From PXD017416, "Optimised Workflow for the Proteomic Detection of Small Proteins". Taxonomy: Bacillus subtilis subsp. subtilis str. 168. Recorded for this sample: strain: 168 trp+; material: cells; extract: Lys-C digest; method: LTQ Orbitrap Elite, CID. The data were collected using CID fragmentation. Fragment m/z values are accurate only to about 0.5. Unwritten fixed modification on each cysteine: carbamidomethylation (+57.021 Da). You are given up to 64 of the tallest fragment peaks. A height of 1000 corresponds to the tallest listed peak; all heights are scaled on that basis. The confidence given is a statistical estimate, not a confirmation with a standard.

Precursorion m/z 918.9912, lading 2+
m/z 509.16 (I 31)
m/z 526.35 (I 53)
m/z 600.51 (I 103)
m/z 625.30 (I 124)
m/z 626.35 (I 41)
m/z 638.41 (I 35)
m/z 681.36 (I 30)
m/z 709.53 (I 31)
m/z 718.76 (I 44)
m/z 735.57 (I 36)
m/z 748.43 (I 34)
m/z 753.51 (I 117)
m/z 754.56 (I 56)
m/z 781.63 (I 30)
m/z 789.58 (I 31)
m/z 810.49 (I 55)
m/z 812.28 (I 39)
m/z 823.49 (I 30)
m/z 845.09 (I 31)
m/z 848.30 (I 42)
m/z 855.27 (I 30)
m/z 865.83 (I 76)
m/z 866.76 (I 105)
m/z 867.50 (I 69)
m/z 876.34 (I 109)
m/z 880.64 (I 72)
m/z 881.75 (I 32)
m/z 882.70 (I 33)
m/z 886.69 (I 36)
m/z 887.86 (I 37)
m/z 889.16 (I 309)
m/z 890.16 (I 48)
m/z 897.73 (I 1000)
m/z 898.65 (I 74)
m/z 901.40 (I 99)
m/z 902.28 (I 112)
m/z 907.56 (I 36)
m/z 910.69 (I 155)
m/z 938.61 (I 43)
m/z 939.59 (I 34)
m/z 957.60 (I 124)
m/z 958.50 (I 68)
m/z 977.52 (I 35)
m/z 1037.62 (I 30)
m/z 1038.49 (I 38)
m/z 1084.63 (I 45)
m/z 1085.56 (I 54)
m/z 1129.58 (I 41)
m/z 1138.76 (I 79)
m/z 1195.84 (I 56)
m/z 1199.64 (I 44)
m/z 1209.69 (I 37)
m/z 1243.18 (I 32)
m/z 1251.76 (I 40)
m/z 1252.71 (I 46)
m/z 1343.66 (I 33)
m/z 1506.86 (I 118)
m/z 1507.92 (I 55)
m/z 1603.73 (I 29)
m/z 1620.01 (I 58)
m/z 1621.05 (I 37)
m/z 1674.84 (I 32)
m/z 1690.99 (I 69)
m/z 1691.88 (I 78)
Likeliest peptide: none found